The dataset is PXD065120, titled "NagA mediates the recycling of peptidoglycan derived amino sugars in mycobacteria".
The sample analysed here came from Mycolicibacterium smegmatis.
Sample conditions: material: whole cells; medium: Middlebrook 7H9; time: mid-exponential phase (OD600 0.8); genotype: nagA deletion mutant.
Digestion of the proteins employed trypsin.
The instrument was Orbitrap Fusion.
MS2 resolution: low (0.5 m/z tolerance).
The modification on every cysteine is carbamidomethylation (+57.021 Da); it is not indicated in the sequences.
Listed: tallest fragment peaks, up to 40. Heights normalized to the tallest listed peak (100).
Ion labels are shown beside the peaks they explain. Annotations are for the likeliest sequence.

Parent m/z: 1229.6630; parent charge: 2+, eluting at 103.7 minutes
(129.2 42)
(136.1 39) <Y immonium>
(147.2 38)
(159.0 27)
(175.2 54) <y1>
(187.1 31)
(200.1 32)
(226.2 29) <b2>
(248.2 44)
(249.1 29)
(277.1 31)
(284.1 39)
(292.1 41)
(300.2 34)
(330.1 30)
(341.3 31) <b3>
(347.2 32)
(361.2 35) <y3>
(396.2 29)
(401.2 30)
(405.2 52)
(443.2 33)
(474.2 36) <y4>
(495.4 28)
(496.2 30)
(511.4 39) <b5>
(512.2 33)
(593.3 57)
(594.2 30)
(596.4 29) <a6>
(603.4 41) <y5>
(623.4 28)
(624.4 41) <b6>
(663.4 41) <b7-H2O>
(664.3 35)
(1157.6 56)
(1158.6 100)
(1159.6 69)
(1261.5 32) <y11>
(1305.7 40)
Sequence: KPDAVLGLATGSSPLAVYDELVSR - high, 90%
Mods: none; Monoisotopic mass: 2457.3115 Da; Backbone bonds with an ion: 9 of 23; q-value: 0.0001; Observed mass: 2457.311 Da